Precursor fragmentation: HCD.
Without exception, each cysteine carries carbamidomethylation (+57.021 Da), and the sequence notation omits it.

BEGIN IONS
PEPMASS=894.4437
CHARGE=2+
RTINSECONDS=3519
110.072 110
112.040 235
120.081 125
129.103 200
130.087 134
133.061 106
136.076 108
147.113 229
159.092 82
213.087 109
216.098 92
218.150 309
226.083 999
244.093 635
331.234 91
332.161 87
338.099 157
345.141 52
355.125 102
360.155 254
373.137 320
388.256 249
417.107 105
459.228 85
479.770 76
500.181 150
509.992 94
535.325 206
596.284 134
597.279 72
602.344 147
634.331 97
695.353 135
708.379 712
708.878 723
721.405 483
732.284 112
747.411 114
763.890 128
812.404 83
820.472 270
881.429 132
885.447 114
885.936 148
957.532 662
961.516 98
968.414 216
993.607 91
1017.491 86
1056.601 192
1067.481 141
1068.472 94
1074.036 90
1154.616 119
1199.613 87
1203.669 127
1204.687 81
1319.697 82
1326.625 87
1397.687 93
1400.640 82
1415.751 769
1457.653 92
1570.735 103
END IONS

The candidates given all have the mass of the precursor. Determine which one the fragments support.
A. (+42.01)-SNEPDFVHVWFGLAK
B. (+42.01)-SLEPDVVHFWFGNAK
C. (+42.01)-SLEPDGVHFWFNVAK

A fits best.

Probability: 99%
What each peak is: 147.113 is y1; 218.150 is y2; 331.234 is y3; 388.256 is y4; 535.325 is y5; 721.405 is y6; 820.472 is y7; 957.532 is y8; 1056.601 is y9; 1203.669 is y10; 602.344 is y10 2+; 1415.751 is y12; 708.379 is y12 2+; 244.093 is b2; 373.137 is b3; 732.284 is b6; 968.414 is b8; 1067.481 is b9; 1400.640 is b11; 1457.653 is b12; 1570.735 is b13; 129.103 is y1-H2O; 130.087 is y1-NH3; 763.890 is y13-H2O 2+; 226.083 is b2-H2O; 355.125 is b3-H2O; 216.098 is a2; 345.141 is a3; 885.936 is parent-NH3 2+; 213.087 is internal PD; 360.155 is internal PDF; 459.228 is internal PDFV; 596.284 is internal PDFVH; 695.353 is internal PDFVHV; 110.072 is immonium H; 120.081 is immonium F; 159.092 is immonium W; 708.878 is y12 2+ M+1